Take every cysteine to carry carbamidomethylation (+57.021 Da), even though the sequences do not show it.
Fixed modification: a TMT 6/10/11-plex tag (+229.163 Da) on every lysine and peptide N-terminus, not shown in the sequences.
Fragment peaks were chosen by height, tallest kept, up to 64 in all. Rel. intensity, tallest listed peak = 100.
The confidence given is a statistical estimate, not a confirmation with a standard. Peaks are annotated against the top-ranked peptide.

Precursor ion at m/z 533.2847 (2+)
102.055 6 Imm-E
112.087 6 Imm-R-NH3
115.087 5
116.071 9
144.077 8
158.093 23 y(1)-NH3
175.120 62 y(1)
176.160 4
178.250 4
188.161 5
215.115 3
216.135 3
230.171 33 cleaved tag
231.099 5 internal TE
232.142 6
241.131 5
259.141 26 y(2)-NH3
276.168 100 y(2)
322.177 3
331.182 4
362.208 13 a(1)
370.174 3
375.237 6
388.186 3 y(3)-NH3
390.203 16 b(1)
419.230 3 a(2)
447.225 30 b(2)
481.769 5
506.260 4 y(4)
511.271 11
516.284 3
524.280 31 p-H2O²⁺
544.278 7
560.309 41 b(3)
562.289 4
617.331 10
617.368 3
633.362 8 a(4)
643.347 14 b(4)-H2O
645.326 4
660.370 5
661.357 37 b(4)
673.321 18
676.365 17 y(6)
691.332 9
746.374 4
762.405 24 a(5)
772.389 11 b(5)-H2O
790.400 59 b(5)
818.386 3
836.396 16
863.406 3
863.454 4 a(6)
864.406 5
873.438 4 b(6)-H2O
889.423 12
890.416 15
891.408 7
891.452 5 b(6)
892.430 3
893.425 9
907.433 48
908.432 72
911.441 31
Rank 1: CGLTETR (prob. 99%)
Formula: C40[13C]4H77N12[15N]O15S; Theoretical neutral mass: 1064.5487 Da; Mass error: +5.7 ppm; Matched intensity: 61%; Bond coverage: 6 of 6; Protein's organism: Desulfitobacterium hafniense

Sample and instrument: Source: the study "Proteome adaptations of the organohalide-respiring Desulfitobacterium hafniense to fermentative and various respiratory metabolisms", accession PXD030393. Sample organism: Desulfitobacterium hafniense DCB-2. The digesting enzyme was trypsin. How were the spectra acquired? On Orbitrap Fusion Lumos, using HCD.